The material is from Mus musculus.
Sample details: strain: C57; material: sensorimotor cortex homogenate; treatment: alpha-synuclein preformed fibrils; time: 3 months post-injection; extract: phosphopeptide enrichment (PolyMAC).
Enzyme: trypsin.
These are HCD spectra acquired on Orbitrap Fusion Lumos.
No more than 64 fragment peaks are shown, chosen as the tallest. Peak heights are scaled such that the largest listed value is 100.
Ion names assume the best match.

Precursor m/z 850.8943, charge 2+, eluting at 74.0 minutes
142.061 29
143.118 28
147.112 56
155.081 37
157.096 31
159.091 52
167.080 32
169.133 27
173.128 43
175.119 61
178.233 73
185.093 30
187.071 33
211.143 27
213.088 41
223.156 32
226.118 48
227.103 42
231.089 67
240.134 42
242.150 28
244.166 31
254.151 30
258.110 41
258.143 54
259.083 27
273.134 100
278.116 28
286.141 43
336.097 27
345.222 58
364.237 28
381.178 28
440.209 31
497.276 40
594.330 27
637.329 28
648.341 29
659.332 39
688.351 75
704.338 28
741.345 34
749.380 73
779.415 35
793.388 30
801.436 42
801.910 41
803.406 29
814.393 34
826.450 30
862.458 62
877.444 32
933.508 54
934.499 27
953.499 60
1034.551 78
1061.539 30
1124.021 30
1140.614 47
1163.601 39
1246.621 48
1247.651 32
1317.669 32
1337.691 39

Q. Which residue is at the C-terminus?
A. Lysine, symbol K.

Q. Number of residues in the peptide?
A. Residues: 15.

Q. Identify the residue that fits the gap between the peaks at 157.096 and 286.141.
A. The gap amounts to 129.045; the matching residue is glutamate (E) at residue mass 129.043.

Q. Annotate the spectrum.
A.
mz,ion
147.112,y1 +K
648.341,y5
749.380,y6 +T
862.458,y7 +L
933.508,y8 +A
1034.551,y9 +T
1163.601,y10 +E
157.096,b2 +VG
286.141,b3 +E
1246.621,y11-H3PO4
1317.669,y12-H3PO4
659.332,y12-H3PO4^2+
440.209,b5-H3PO4
741.345,b8-H3PO4
258.143,a3
801.910,precursor-H3PO4^2+

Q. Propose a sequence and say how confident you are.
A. VGEAT(ph)ETALTC(cam)LVEK
Est. probability: 0.99

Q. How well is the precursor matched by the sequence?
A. Since the calculated m/z is 850.8943, the error works out to 0.0 ppm.

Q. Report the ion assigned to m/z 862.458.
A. The annotation at m/z 862.458 is y7, which stands for the last 7 residues (LTCLVEK), charge 1+.

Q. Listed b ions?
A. b2 and b3.

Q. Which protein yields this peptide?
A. Sarcoplasmic/endoplasmic reticulum calcium ATPase 2 (Atp2a2, O55143), residues 437 to 451; the same sequence is also encoded elsewhere (other genes: 1).